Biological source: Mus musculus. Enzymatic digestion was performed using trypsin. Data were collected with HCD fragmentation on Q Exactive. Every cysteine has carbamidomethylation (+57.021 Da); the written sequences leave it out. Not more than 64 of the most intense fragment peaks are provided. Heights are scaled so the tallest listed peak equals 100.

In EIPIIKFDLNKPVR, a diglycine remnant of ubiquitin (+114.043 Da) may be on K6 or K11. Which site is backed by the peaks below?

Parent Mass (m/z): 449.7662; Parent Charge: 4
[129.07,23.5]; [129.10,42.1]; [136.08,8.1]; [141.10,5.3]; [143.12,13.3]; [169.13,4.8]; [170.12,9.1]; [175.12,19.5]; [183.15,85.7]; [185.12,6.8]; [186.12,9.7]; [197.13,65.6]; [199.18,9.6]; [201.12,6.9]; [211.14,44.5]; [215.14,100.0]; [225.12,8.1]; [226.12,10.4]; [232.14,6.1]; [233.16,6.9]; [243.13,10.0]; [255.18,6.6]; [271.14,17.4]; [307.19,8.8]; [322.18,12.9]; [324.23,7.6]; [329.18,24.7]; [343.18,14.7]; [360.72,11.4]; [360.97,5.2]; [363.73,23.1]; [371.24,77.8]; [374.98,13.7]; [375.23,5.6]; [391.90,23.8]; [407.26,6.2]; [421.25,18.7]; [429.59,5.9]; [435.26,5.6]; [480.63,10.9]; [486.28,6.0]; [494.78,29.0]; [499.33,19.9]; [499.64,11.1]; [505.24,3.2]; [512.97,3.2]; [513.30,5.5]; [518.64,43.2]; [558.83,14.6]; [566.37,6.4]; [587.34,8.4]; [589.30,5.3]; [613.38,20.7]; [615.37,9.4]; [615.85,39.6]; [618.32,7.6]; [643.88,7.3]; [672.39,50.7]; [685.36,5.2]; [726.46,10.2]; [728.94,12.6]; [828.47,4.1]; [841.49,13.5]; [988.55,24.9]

Modification site K6, peptide EIPIIK(gg)FDLNKPVR. The ions y6 2+ at 363.73, y8 2+ at 494.78 and y8 at 988.55 fit K6 and not K11.

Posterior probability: 99%
Identified fragments: a2 at 215.14, internal IP-CO at 183.15, y3 at 371.24, internal PV at 197.13, y10 2+ at 672.39, internal IP at 211.14, y12 3+ at 518.64, y9 2+ at 615.85, y8 2+ at 494.78, y8 at 988.55, y6 2+ at 363.73, y5 at 613.38, y4 at 499.33, y1 at 175.12, y7 2+ at 421.25, y7 at 841.49, b3-H2O at 322.18, y11 2+ at 728.94, y6 at 726.46, b2 at 243.13, y3 2+ at 186.12, y5 2+ at 307.19, b2-H2O at 225.12, internal IPI at 324.23, internal IK(gg)FD at 618.32, internal PIIK(gg) at 566.37, b4-H2O at 435.26, internal PV-CO at 169.13, internal PIIK(gg)FD at 828.47, internal K(gg)FD at 505.24